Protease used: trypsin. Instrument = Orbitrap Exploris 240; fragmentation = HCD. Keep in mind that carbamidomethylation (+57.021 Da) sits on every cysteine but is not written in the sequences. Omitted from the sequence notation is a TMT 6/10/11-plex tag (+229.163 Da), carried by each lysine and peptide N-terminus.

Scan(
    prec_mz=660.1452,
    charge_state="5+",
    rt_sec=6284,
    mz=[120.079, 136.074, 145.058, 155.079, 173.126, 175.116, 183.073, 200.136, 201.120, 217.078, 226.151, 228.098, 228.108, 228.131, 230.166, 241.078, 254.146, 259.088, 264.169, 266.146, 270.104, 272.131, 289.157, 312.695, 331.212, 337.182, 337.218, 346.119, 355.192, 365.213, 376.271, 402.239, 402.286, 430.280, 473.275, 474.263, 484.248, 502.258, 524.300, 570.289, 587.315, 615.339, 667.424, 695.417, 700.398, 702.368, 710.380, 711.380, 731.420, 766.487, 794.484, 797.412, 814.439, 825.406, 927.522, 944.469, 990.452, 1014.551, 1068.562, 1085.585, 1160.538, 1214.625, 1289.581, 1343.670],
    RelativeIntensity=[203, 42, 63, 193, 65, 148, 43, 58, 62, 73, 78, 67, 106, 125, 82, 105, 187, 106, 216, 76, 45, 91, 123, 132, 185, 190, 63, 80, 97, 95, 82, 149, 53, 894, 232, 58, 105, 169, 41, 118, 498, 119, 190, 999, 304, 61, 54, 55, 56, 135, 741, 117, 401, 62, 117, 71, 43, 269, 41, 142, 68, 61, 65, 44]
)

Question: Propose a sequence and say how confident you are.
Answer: TVPPAVPGVTFLSGGQSEEEASLNLNAINR
Confidence: confident, 99%
Competing matches: none

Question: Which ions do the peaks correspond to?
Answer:
120.079 immonium F
145.058 int. SG
155.079 int. PG
173.126 int. VT-CO
175.116 y1
200.136 int. LN-CO
201.120 int. VT
217.078 int. SE
228.131 int. LN
230.166 tag ion
241.078 int. EE-H2O
254.146 int. VPG
259.088 int. EE
266.146 int. PPA
272.131 y2-NH3
289.157 y2
331.212 b1
346.119 int. SEE
355.192 int. PGVT
365.213 int. VPPA
402.239 y3
402.286 a2
430.280 b2
473.275 y4
502.258 int. PGVTF
570.289 y5-NH3
587.315 y5
615.339 int. PGVTFL
667.424 a5
695.417 b5
700.398 y6
766.487 a6
794.484 b6
797.412 y7-NH3
814.439 y7
927.522 y8
1014.551 y9
1068.562 y10-NH3
1085.585 y10
1214.625 y11
1343.670 y12